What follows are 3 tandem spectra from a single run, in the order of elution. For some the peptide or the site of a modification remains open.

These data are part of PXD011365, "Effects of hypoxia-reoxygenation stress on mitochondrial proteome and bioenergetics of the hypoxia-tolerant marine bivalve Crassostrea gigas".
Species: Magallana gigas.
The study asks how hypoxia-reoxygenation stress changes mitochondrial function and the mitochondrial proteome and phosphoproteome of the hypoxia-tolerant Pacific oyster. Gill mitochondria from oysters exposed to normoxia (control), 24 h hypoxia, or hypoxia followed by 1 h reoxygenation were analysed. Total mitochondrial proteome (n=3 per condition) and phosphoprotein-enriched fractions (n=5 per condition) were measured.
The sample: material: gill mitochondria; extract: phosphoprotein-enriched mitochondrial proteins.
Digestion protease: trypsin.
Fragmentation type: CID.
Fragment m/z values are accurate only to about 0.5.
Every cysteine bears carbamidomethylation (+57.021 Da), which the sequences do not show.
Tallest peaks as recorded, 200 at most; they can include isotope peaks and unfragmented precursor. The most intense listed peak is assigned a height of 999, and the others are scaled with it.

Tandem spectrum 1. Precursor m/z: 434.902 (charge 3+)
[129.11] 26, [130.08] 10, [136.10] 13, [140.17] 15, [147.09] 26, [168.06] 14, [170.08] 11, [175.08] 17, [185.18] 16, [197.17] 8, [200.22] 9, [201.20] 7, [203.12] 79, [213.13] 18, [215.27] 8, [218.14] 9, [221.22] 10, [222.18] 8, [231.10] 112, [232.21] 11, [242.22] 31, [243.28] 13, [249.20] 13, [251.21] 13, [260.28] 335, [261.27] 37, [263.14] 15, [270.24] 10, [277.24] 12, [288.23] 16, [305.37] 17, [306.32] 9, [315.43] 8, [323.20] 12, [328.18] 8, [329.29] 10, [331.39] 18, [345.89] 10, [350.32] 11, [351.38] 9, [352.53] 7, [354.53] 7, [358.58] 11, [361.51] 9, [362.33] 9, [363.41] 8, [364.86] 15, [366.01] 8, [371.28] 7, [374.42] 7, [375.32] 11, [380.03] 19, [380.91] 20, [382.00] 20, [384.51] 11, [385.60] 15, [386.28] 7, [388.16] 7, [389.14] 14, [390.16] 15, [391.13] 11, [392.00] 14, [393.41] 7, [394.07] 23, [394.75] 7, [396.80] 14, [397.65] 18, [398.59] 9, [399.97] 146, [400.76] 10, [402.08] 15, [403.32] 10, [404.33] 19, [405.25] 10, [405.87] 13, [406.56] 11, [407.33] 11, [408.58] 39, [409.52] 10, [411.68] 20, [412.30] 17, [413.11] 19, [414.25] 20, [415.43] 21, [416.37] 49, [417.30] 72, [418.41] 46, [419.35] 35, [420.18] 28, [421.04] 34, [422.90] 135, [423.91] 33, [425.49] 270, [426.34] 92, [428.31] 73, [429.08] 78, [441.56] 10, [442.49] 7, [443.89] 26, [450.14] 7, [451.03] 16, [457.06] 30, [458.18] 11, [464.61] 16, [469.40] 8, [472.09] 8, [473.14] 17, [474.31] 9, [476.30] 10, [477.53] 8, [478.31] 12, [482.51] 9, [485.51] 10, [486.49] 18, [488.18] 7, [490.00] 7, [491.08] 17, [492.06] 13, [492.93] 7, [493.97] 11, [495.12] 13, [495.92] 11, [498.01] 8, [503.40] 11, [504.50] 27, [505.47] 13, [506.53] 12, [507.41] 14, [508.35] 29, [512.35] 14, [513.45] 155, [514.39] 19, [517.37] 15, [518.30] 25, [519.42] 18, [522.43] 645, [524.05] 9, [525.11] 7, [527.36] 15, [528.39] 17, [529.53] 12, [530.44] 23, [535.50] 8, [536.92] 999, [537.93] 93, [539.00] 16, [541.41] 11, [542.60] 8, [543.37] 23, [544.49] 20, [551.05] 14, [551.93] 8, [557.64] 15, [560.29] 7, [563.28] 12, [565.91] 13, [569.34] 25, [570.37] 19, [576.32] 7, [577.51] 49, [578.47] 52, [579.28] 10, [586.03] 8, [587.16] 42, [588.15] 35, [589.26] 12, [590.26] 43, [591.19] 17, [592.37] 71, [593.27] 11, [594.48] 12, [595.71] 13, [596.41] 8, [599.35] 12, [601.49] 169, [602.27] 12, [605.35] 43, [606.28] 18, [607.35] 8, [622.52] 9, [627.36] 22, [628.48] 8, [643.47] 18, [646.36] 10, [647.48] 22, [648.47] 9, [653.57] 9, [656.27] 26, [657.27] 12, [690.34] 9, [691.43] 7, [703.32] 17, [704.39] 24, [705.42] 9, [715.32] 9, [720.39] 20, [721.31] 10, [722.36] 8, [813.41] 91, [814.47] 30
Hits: no peptide assigned

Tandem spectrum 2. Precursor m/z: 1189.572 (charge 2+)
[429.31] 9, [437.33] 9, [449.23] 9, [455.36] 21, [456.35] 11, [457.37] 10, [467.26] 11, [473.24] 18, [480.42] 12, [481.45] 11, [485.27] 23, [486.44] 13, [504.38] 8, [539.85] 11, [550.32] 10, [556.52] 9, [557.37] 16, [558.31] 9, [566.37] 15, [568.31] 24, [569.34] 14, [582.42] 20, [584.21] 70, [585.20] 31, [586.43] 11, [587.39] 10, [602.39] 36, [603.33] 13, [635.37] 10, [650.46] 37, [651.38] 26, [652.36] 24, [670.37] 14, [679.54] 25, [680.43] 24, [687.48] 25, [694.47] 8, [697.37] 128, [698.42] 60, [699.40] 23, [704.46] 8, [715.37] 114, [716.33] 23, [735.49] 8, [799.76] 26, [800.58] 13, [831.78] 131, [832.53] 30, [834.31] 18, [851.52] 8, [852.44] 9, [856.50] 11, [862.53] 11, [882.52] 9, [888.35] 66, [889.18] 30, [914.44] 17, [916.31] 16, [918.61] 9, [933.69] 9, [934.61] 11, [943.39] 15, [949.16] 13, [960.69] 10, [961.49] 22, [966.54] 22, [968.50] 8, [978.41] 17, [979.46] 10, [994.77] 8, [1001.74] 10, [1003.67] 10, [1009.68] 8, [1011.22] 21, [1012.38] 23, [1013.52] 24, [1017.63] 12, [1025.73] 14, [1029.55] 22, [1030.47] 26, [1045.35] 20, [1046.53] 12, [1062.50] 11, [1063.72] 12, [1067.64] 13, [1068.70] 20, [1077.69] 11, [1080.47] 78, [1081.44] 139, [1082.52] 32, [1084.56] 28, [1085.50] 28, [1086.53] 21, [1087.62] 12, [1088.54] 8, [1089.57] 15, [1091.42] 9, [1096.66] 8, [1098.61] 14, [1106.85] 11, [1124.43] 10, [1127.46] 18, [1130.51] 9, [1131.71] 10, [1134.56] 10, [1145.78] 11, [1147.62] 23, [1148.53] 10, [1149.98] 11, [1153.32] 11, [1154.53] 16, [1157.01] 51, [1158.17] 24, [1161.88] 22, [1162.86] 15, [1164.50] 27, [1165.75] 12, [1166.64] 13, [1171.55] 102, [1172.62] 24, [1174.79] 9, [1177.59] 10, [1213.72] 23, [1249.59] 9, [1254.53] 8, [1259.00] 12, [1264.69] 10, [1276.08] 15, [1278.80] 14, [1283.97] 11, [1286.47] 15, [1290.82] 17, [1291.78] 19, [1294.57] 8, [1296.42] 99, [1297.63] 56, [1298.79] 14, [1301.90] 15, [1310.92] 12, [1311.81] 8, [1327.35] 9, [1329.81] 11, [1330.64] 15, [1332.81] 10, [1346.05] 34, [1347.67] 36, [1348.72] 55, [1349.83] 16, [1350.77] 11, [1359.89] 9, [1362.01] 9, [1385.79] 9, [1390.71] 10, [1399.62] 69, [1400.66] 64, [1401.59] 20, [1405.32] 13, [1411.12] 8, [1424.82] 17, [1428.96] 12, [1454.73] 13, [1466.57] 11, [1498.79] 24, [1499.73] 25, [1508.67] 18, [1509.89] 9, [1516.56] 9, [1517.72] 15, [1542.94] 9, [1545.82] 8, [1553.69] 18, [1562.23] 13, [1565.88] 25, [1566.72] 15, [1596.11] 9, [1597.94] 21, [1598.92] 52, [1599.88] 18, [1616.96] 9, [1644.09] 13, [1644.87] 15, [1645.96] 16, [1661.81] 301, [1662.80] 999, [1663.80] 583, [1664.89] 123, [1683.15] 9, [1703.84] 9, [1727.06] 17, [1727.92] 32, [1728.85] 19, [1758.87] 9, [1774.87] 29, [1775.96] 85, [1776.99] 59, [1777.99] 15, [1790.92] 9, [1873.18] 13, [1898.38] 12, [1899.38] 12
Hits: not identified

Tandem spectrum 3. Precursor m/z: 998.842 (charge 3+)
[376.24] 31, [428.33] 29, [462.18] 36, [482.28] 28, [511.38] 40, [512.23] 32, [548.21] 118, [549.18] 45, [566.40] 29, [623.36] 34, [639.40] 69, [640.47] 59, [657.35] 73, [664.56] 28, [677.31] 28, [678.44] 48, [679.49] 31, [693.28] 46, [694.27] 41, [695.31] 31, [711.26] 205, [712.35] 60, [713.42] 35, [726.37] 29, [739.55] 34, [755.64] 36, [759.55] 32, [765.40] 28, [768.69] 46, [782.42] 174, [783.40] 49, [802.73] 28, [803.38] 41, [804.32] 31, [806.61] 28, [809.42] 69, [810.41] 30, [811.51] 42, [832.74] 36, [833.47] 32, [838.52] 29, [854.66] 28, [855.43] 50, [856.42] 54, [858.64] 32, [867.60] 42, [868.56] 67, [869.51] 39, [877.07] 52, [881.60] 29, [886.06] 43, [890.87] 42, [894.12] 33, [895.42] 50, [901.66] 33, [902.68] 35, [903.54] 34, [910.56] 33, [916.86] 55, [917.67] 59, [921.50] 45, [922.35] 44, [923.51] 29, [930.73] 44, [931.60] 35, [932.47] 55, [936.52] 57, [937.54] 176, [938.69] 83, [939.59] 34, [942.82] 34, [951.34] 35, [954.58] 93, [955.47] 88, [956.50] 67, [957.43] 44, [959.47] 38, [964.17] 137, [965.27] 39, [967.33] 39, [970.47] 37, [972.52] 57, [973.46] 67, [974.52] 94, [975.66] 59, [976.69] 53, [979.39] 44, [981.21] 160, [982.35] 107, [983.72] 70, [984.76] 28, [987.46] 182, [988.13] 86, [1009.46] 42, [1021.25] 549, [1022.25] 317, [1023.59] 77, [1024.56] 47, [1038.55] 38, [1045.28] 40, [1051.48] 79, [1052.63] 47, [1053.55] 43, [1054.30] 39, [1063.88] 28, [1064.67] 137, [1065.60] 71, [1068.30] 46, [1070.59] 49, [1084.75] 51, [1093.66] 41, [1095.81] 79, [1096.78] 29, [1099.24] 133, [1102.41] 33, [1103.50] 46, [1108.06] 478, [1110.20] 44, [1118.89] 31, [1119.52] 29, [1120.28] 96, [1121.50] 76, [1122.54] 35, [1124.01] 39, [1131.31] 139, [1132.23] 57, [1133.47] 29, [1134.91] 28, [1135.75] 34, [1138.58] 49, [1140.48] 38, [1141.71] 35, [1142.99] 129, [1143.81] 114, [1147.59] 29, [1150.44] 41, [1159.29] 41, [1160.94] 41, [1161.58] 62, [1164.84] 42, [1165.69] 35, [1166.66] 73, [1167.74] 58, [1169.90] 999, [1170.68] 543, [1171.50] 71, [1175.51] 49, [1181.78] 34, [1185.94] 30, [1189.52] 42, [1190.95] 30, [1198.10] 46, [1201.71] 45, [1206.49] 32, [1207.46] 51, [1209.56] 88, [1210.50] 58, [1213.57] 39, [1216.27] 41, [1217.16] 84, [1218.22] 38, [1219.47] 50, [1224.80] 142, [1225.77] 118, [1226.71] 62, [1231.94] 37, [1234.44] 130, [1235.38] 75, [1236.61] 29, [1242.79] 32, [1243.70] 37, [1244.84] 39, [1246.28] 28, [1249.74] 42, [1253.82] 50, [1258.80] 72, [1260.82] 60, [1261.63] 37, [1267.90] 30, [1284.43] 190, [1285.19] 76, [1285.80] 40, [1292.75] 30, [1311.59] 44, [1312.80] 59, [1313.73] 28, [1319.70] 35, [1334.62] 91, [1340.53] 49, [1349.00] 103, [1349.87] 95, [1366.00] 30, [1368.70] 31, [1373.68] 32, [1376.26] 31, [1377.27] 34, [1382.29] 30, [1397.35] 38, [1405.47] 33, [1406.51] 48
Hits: unknown